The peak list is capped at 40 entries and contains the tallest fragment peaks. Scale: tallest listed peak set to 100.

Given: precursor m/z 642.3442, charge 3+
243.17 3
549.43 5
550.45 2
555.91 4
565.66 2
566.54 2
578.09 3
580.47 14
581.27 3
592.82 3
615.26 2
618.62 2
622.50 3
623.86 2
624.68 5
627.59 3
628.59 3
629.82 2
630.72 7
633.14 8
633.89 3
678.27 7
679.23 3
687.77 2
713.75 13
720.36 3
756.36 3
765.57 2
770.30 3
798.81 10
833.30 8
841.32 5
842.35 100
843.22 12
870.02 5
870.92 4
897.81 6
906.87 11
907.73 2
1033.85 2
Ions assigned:
- 578.09: y10++
- 627.59: y11++
- 713.75: y13++
- 798.81: y15++
- 842.35: y16++
- 906.87: y17++
- 243.17: b2
Candidates:
- IESGLATVLDHFPELAGR (0.90)
PTMs: none
Intensity explained: 50%
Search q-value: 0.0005
Protein match: BAHD family acyltransferase, clade V (SELMODRAFT_104600, D8RXM8)
Position in protein: 18-35
Residues the ladder does not order: G4-L5, A6-T7, L9-R18

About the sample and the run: Material from Selaginella moellendorffii was analysed. The sample: run type: fraction series; material: green tissue; extract: native protein extract, size exclusion chromatography; fraction: SEC fraction 26. Digestion was done with trypsin. The experiment used Orbitrap Fusion Lumos as its mass spectrometer. Low-resolution MS/MS; allow 0.5 m/z on fragment masses.